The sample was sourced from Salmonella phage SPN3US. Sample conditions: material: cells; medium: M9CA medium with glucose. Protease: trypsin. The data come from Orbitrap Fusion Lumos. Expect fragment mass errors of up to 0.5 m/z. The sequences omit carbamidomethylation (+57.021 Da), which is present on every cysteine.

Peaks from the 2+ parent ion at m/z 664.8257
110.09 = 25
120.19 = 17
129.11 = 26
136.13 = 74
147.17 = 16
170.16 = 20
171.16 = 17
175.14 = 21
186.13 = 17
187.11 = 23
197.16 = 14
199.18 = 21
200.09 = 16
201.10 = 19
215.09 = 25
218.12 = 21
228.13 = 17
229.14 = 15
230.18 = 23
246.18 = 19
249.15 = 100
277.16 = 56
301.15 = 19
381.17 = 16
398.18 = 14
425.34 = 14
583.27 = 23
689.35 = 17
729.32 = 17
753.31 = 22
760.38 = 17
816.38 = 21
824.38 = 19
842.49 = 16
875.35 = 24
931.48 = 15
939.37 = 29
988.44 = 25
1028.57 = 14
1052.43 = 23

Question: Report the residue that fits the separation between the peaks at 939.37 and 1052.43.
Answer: The peaks are 113.06 apart, matching leucine or isoleucine (L/I) with residue mass 113.08.

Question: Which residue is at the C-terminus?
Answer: Lysine, symbol K.

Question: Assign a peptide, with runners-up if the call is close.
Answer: YLIDAGLSDM(+15.99)SK - 99%

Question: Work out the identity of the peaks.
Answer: 129.11 is y1-H2O, 147.17 is y1, 249.15 is a2, 277.16 is b2, 381.17 is y3, 583.27 is y5, 753.31 is y7, 824.38 is y8, 939.37 is y9, 1052.43 is y10

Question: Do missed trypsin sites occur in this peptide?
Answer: Missed sites: 0.

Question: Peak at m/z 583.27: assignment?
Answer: m/z 583.27 is due to y5, that is, the last 5 residues (SDMSK), charge 1+.

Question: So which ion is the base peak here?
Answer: At m/z 249.15 the ion is a2, which denotes the first 2 residues (YL), charge 1+, minus CO.

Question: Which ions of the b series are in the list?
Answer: b2.